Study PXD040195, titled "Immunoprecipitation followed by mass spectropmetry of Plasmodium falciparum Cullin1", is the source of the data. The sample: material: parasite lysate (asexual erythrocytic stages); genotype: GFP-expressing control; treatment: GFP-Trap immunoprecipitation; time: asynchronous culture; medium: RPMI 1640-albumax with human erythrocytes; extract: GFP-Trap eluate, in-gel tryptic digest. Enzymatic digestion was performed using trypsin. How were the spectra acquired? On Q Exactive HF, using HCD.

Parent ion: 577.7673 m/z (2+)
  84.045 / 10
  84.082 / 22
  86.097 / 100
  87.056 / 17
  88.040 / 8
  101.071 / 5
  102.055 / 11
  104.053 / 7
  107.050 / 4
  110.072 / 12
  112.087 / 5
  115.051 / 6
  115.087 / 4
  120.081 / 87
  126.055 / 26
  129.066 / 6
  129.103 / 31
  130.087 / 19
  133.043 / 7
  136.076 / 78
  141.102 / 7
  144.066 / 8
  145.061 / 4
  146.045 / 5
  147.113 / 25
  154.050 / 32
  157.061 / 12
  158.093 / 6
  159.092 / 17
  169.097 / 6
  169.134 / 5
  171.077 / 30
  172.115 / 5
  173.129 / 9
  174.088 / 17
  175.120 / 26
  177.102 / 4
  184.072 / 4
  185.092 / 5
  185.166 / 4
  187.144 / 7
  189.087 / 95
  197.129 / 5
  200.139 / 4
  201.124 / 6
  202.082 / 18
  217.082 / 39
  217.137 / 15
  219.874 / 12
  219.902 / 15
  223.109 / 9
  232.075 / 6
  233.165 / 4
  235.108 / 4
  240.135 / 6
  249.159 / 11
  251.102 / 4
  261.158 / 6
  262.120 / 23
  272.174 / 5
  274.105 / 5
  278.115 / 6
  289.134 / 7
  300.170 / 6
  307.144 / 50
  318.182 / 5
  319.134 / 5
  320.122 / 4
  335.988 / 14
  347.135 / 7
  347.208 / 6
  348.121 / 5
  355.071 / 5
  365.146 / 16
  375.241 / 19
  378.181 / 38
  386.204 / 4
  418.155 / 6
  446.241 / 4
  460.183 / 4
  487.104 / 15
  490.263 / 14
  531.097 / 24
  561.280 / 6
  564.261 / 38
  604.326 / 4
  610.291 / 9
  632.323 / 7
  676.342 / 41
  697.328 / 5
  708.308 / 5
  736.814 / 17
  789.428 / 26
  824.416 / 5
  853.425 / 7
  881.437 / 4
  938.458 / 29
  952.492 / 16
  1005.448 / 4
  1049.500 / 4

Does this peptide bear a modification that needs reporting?
Yes, it has carbamidomethylation on C9.

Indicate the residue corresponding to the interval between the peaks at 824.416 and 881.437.
The gap equals 57.021 and corresponds to glycine (G), which has a residue mass of 57.021.

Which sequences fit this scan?
  SEGGFLWAC[Carbamidomethyl]K (0.99)

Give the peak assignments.
m/z 84.045: imm. E-H2O
m/z 84.082: imm. K-NH3
m/z 86.097: imm. L/I
m/z 102.055: imm. E
m/z 120.081: imm. F
m/z 129.103: y1-H2O
m/z 130.087: y1-NH3
m/z 133.043: imm. C(cam)
m/z 147.113: y1
m/z 159.092: imm. W
m/z 189.087: a2
m/z 217.082: b2
m/z 262.120: int. GGF
m/z 274.105: b3
m/z 289.134: y2-H2O
m/z 307.144: y2
m/z 318.182: int. GFL
m/z 378.181: y3
m/z 418.155: int. WAC[Carbamidomethyl]
m/z 460.183: b5-H2O
m/z 564.261: y4
m/z 824.416: y6
m/z 881.437: y7
m/z 938.458: y8
m/z 1049.500: y9-H2O